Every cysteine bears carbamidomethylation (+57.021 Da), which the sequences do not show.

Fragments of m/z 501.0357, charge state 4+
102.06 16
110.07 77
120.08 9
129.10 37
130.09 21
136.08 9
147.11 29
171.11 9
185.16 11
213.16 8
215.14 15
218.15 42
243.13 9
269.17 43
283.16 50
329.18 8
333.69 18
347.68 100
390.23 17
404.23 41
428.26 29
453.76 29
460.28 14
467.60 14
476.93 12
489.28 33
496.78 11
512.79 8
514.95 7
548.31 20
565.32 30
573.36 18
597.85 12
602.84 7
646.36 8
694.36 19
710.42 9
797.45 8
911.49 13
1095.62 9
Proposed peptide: RALSHEIVALNSHLLEAK
Match confidence: very high, 99%
Modifications: none; Monoisotopic mass: 2000.1167 Da; Error: -1.5 ppm; Intensity explained: 87%; Cleavages seen: 13 of 17; Protein match: Brain-enriched guanylate kinase-associated protein (BEGAIN, Q9BUH8); Residues: 90-107; Organism: Homo sapiens
Annotated peaks: imm E 102.06, imm H 110.07, y1-H2O 129.10, y1-NH3 130.09, y1 147.11, VA internal 171.11, IV-CO internal 185.16, IV internal 213.16, EI-CO internal 215.14, y2 218.15, EI internal 243.13, b5 2+ 283.16, y3-H2O 329.18, b6 2+ 347.68, b7 2+ 404.23, b4 428.26, b8 2+ 453.76, y4 460.28, b13 3+ 476.93, b9 2+ 489.28, precursor-NH3 4+ 496.78, y9 2+ 512.79, y10 2+ 548.31, b5 565.32, y5 573.36, y11 2+ 597.85, b11 2+ 602.84, b12 2+ 646.36, b6 694.36, y6 710.42, y7 797.45, y8 911.49, y10 1095.62

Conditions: The sample is from Homo sapiens. Protein cleavage by trypsin. Fragmentation was carried out by HCD.